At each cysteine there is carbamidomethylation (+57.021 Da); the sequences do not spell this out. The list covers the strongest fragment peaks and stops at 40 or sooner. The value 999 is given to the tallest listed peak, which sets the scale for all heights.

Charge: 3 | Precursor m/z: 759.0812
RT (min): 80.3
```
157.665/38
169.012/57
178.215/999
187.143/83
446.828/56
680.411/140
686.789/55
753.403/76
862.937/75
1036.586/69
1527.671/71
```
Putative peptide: QPVILWK(gg)EMDQLPVHSIK (confidence 60%)
Precursor neutral mass: 2274.222 Da
Fragment annotation: y6 (680.411) | y9 (1036.586) | y13++ (862.937) | p-NH3+++ (753.403)

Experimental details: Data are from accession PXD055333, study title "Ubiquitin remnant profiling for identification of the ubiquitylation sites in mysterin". The sample analysed here came from Homo sapiens. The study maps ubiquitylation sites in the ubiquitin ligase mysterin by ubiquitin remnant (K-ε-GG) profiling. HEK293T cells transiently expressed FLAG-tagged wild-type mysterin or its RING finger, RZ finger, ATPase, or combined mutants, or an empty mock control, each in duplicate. The sample: strain: HEK293T; material: cells; extract: K-ε-GG ubiquitin remnant peptide enrichment. Enzyme used for proteolysis: trypsin. Spectra were acquired by HCD fragmentation; the instrument was Orbitrap Fusion Lumos.